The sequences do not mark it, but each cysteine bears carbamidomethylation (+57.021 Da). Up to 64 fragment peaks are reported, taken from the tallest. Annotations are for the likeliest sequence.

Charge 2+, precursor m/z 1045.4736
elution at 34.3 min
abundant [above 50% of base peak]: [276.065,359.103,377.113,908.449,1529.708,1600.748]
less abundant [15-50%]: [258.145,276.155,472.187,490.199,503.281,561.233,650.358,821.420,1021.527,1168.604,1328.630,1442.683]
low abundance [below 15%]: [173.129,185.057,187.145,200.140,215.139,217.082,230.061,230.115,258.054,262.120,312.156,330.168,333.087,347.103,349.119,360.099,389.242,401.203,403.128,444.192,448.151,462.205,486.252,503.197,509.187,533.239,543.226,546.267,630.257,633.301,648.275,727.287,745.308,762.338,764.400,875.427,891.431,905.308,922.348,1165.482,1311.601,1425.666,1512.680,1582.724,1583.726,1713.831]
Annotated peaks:
276.155	y2
389.242	y3
503.281	y4
650.358	y5
764.400	y6
821.420	y7
908.449	y8
1021.527	y9
1168.604	y10
1328.630	y11
1442.683	y12
1529.708	y13
1600.748	y14
1713.831	y15
276.065	b2
377.113	b3
490.199	b4
561.233	b5
648.275	b6
922.348	b8
258.145	y2-H2O
486.252	y4-NH3
891.431	y8-NH3
1311.601	y11-NH3
1425.666	y12-NH3
1512.680	y13-NH3
1582.724	y14-H2O
1583.726	y14-NH3
258.054	b2-H2O
359.103	b3-H2O
472.187	b4-H2O
543.226	b5-H2O
630.257	b6-H2O
905.308	b8-NH3
1165.482	b10-NH3
349.119	a3
462.205	a4
533.239	a5
187.145	int(TL-CO)
215.139	int(TL)
217.082	int(DT)
262.120	int(NF)
312.156	int(DTL-H2O)
330.168	int(DTL)
401.203	int(DTLA)
Proposed peptide: CDTLASNCFLSGNFNIEK, probability 99%
Modifications: only the fixed ones | Chemical formula: C88H136N24O31S2 | Theoretical neutral mass: 2088.9245 Da | Error: +3.9 ppm | Matched intensity: 88% | Neutral mass: 2088.933 Da

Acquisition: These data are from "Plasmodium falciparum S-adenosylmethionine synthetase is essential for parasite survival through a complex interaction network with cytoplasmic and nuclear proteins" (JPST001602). Peptides were produced with trypsin as the protease. MS/MS fragmentation: HCD.